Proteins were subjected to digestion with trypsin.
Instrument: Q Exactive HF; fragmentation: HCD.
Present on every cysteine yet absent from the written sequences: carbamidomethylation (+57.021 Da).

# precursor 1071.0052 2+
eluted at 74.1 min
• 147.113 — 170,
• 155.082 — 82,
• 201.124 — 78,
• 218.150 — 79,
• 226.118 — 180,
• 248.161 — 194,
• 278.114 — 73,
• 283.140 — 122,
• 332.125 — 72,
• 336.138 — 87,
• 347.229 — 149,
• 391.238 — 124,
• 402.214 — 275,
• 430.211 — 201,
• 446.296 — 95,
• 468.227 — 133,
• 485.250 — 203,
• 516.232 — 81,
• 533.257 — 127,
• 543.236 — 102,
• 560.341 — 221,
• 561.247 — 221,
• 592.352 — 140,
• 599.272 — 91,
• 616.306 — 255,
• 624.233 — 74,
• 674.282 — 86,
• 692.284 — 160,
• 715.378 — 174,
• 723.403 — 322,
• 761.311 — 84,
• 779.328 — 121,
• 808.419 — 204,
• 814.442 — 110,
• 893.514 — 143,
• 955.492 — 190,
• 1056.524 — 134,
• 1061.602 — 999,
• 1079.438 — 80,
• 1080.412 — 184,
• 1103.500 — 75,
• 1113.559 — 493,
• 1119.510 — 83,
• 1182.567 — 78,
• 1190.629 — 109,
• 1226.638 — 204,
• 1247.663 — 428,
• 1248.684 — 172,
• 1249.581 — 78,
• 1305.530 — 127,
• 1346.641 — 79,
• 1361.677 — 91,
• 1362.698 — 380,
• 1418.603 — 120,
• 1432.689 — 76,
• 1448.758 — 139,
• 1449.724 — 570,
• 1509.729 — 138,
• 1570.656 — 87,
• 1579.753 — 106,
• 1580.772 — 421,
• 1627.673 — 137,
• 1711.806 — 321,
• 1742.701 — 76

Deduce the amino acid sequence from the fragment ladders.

Taking the precursor at m/z 1071.0052 with its charge of 2+, we get a neutral mass of 2139.996 Da.

y ions read from the C-terminal end; the starting point is water plus a proton (19.018):
y1 147.113: +128.095 = K
y2 248.161: +101.048 = T
y3 347.229: +99.068 = V
y4 446.296: +99.067 = V
y5 560.341: +114.045 = N
y6 723.403: +163.062 = Y
y8 893.514: +170.111 = tentatively A + V, or G + L/I, order unknown
y10 1061.602: +168.088 = tentatively A + P, order unknown
y11 1190.629: +129.027 = E
y12 1247.663: +57.034 = G
y13 1362.698: +115.035 = tentatively D
y14 1449.724: +87.026 = S
y15 1580.772: +131.048 = M
y16 1711.806: +131.034 = M
Beyond the last y ion, up to the whole peptide (MH+): 429.20 = a gap (residues unknown)

b series (read from the N-terminus; start 1.007, a proton):
b2 155.082: +154.075 = tentatively G + P, order unknown
b3 226.118: +71.036 = A
b4 283.140: +57.022 = G
b5 430.211: +147.071 = F
b6 561.247: +131.036 = M
b7 692.284: +131.037 = M
b8 779.328: +87.044 = S
b(n) 1080.412: +301.084 = a gap (residues unknown)
b(n) 1305.530: +225.118 = tentatively P + Q, order unknown
b(n) 1418.603: +113.073 = L/I

Between the cleavages of b 1305.530 and y 893.514, by the precursor mass: 57.03 = G

Together the steps give (154.075 Da)AGFMMS(115.035 Da)GE(168.088 Da)GLYNVVTK, with each open stretch written as its mass. Any L could be I.

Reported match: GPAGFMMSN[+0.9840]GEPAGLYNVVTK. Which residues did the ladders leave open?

GP accounts for the 154.075 gap (calc. 154.074).
N[+0.9840] accounts for the 115.035 gap (calc. 115.027).
PA accounts for the 168.088 gap (calc. 168.090).
Its calculated mass is 2139.997 Da, and the precursor gives 2139.996.

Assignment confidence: very strong, 99%
Peak identities: 147.11 is y1; 248.16 is y2; 347.23 is y3; 446.30 is y4; 560.34 is y5; 723.40 is y6; 893.51 is y8; 1061.60 is y10; 1190.63 is y11; 1247.66 is y12; 1362.70 is y13; 1449.72 is y14; 1580.77 is y15; 1711.81 is y16; 155.08 is b2; 226.12 is b3; 283.14 is b4; 430.21 is b5; 561.25 is b6; 692.28 is b7; 779.33 is b8; 1080.41 is b11; 1305.53 is b14; 1418.60 is b15; 1432.69 is y14-NH3; 543.24 is b6-H2O; 674.28 is b7-H2O; 761.31 is b8-H2O; 402.21 is a5; 533.26 is a6; 201.12 is int VT; 278.11 is int YN; 336.14 is int GFM; 616.31 is int PAGLYN